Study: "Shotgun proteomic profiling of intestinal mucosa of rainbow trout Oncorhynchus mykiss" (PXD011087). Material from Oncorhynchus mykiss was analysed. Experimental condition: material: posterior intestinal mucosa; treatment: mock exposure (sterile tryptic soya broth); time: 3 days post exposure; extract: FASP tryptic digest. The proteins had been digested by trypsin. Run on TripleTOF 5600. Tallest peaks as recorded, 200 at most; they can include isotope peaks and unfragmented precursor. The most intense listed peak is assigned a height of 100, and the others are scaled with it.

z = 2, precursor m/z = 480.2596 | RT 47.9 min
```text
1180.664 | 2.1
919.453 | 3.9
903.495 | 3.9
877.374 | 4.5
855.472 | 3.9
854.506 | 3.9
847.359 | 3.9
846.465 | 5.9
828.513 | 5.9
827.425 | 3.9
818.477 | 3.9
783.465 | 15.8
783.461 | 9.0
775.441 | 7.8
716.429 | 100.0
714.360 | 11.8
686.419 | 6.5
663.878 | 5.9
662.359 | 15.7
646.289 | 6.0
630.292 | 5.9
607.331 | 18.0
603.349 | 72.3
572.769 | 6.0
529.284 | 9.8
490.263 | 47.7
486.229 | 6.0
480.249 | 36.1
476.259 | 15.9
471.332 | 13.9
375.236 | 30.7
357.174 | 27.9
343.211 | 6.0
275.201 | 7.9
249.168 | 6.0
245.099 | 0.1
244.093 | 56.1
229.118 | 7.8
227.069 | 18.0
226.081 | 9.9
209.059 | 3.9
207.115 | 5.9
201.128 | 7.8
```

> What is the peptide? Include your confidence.
DQLLDSIR
Confidence: 0.98

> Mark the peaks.
b2-18: 226.081
b2-17: 227.069
int. LD: 229.118
b2: 244.093
b2 M+1: 245.099
b3: 357.174
y3: 375.236
y4: 490.263
y5: 603.349
y6: 716.429

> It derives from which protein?
Leiomodin-3 (LOC110527777, A0A8C7NLB5), residues 714 to 721; the same sequence is also encoded elsewhere (other genes: 5).

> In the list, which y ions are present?
y3, y4, y5 and y6.

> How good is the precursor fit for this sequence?
The m/z calculates to 480.2615, so the error is -3.9 ppm.

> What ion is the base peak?
Assignment for m/z 716.429: y6, i.e. the last 6 residues (LLDSIR), charge 1+.